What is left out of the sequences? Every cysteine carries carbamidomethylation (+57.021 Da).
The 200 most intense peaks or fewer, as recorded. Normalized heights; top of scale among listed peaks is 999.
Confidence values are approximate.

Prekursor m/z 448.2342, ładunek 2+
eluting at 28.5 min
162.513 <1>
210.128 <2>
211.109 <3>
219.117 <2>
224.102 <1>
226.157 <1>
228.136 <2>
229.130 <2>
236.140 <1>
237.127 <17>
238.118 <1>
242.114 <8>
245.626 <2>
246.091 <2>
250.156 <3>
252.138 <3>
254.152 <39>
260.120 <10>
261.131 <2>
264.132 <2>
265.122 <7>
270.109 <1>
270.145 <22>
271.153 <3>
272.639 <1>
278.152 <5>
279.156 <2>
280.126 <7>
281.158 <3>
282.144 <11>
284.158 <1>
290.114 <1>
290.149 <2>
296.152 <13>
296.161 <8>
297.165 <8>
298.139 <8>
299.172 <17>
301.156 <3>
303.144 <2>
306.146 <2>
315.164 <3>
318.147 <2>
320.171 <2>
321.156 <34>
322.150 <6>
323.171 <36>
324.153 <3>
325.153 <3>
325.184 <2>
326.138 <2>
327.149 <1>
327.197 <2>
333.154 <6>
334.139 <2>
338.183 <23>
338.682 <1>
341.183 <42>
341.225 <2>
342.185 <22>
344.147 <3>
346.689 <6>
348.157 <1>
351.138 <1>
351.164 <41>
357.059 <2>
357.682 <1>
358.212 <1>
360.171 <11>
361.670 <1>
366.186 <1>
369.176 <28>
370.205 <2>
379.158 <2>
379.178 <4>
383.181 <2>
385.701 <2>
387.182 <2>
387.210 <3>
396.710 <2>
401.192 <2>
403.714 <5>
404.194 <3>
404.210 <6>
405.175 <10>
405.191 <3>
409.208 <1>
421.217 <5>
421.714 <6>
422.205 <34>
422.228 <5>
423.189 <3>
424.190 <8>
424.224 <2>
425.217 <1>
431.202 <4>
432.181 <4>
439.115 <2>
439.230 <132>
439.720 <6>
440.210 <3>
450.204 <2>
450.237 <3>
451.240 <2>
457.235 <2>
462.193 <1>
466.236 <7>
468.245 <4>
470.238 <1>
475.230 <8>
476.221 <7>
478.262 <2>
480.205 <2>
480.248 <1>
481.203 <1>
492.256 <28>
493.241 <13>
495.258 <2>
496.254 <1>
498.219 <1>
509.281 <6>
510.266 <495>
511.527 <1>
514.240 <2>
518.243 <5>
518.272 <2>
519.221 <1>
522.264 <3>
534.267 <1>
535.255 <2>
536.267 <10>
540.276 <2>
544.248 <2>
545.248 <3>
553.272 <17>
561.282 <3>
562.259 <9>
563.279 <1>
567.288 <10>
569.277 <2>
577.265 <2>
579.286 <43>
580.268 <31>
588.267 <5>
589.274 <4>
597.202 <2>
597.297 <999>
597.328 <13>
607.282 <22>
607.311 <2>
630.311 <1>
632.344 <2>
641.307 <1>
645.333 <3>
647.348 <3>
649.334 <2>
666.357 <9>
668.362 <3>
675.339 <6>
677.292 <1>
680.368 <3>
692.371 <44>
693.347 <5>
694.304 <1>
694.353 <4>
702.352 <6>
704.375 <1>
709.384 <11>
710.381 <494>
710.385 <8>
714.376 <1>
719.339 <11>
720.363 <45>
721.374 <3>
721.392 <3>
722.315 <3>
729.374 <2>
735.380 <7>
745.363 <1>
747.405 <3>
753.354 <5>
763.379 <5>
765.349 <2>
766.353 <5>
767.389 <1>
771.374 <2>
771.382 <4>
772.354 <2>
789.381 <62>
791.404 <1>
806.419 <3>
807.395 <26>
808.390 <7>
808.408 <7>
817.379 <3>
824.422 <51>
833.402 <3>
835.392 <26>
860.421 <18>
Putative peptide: ANLSATYR (confidence 99%)
Modified residues: none | Precursor mass error: -2.3 ppm | Share of listed intensity explained: 73% | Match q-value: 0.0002 | Cleavage: one end was not made by the enzyme
Fragment ions: 338.183 y2 +YR, 439.230 y3 +T, 510.266 y4 +A, 597.297 y5 +S, 710.381 y6 +L, 824.422 y7 +N, 299.172 b3 +ANL, 457.235 b5 +SA, 320.171 y2-18, 321.156 y2-17, 421.217 y3-18, 422.205 y3-17, 492.256 y4-18, 493.241 y4-17, 579.286 y5-18, 580.268 y5-17, 290.149 y5-18^2, 692.371 y6-18, 693.347 y6-17, 346.689 y6-18^2, 806.419 y7-18, 807.395 y7-17, 403.714 y7-18^2, 281.158 b3-18, 282.144 b3-17, 369.176 b4-17, 440.210 b5-17, 540.276 b6-18, 439.720 prec-17^2, 315.164 NLS internal, 423.189 SATY internal, 694.353 y6-17 13C

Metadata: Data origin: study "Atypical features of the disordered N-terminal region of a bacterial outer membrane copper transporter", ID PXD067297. Biological source: Caulobacter vibrioides NA1000. Experimental condition: strain: NA1000; medium: PYE. Digestion was done with trypsin. Recorded on timsTOF Pro.